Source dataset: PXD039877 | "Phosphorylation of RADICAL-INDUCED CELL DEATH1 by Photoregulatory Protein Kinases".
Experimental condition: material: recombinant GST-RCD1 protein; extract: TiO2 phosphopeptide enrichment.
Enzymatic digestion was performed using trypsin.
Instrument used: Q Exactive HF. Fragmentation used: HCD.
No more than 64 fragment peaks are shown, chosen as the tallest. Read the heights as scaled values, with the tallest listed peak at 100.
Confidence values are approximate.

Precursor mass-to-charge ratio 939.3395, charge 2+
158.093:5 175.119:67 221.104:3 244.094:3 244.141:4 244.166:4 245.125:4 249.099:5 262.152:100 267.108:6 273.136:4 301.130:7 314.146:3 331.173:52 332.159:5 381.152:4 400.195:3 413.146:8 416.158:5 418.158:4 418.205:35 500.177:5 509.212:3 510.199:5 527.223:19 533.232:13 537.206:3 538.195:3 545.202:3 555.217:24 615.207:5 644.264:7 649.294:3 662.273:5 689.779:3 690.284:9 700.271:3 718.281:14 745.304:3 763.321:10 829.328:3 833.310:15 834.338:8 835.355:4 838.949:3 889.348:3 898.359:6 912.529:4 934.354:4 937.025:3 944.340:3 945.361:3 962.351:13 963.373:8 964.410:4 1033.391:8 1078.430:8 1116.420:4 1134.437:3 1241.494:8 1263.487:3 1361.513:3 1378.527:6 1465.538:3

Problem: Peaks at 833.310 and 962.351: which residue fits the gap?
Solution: The two peaks differ by 129.041; this matches glutamate (E), residue mass 129.043.

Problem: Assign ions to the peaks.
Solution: 175.119 is y1+, 262.152 is y2+, 413.146 is y3+, 500.177 is y4+, 615.207 is y5+, 418.158 is b4+, 555.217 is b5+, 718.281 is b6+, 833.310 is b7+, 962.351 is b8+, 1033.391 is b9+, 1134.437 is b10+, 1263.487 is b11+, 1465.538 is b13+, 158.093 is y1-NH3+, 244.141 is y2-H2O+, 245.125 is y2-NH3+, 537.206 is b5-H2O+, 538.195 is b5-NH3+, 700.271 is b6-H2O+, 944.340 is b8-H2O+, 1116.420 is b10-H2O+, 527.223 is a5+, 690.284 is a6+, 934.354 is a8+, 244.094 is internal NE, 249.099 is internal EH-H2O, 267.108 is internal EH, 273.136 is internal HY-CO, 301.130 is internal HY, 381.152 is internal NEH, 416.158 is internal HYD, 545.202 is internal EHYD

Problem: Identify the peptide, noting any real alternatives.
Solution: SSNEHYDEATEDSC(triox)SR
Estimated confidence: high